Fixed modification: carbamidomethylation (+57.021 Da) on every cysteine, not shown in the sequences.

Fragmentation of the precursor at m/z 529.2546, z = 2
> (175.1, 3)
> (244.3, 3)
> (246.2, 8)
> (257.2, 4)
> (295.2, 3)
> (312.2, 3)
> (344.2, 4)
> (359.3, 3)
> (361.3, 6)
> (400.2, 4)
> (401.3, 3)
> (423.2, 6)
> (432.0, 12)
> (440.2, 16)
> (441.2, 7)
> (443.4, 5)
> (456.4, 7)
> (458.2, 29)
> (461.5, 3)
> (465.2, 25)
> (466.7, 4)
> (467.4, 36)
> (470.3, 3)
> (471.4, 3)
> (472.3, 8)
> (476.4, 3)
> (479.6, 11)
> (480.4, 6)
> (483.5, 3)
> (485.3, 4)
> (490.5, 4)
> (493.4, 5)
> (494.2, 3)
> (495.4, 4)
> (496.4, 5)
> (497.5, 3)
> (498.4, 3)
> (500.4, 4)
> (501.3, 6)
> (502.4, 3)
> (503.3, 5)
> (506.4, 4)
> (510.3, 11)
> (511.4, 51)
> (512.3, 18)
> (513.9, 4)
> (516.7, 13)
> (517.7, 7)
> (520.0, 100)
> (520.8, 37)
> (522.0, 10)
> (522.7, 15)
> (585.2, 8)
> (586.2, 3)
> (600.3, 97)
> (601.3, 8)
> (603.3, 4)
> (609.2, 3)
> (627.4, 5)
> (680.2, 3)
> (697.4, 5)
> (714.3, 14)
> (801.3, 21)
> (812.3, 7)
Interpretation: GAQSNPAADAR (0.99)
PTMs: none; Precursor mass error: -0.2 ppm; Matched intensity: 48%; Backbone bonds with an ion: 8 of 10; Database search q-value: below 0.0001
Annotated peaks:
- p-H2O(2+), 520.0
- y6, 600.3
- b5, 458.2
- y9(2+), 465.2
- y8, 801.3
- b5-H2O, 440.2
- y7, 714.3
- y2, 246.2
- y6 iso1, 601.3
- b9, 812.3
- y3, 361.3
- y5, 503.3
- b3, 257.2
- y5-H2O, 485.3
- y1, 175.1
- b8-NH3, 680.2
- b7-NH3, 609.2

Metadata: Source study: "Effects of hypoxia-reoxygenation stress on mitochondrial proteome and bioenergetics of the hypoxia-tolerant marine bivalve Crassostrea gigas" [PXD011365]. organism=Magallana gigas. Sample details: material: gill mitochondria; extract: phosphoprotein-enriched mitochondrial proteins. Protease for the digest: trypsin. MS2 resolution: low (0.5 m/z tolerance).